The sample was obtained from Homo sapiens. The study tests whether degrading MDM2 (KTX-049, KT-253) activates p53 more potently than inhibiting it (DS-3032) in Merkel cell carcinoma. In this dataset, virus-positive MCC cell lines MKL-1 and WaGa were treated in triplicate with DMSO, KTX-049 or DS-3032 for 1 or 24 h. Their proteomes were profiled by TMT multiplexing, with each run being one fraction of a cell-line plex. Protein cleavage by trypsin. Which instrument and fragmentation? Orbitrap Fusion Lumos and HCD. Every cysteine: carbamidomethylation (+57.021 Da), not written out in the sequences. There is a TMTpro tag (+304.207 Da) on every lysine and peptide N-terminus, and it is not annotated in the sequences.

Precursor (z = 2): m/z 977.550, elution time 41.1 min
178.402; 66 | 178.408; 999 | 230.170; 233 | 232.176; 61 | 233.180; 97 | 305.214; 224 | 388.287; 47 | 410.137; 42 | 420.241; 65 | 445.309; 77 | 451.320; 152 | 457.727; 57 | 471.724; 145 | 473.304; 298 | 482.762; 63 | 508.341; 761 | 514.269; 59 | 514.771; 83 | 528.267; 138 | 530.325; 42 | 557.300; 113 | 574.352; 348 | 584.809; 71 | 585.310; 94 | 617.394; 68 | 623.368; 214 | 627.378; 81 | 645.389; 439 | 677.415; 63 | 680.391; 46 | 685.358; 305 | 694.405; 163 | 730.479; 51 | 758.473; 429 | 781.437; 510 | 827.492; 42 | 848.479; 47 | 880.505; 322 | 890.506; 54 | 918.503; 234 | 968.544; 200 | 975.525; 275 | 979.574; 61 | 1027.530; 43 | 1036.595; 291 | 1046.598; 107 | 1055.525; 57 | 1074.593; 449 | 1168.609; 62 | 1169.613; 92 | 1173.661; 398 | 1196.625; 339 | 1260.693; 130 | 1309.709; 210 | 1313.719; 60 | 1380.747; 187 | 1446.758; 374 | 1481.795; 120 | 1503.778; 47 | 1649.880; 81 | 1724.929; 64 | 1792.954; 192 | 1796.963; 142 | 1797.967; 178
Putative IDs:
1. PATALCGVVSADGK [confident]
Cleavages seen: 12 of 13
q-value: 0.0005
Taxon: Homo sapiens
Precursor neutral mass: 1953.085 Da
Residues the ladder does not order: P1-A2
Ions assigned:
- y1, 451.320
- y2, 508.341
- y3, 623.368
- y4, 694.405
- y5, 781.437
- y6, 880.505
- y7, 979.574
- y8, 1036.595
- y9, 1196.625
- y10, 1309.709
- y11, 1380.747
- y12, 1481.795
- b2, 473.304
- b3, 574.352
- b4, 645.389
- b5, 758.473
- b6, 918.503
- b7, 975.525
- b8, 1074.593
- b9, 1173.661
- b10, 1260.693
- b12, 1446.758
- b13, 1503.778
- b4-18, 627.378
- b11-18, 1313.719
- a2, 445.309
- a4, 617.394
- a5, 730.479
- a6, 890.506
- a8, 1046.598
- precursor-18^2, 968.544
- cleaved tag, 305.214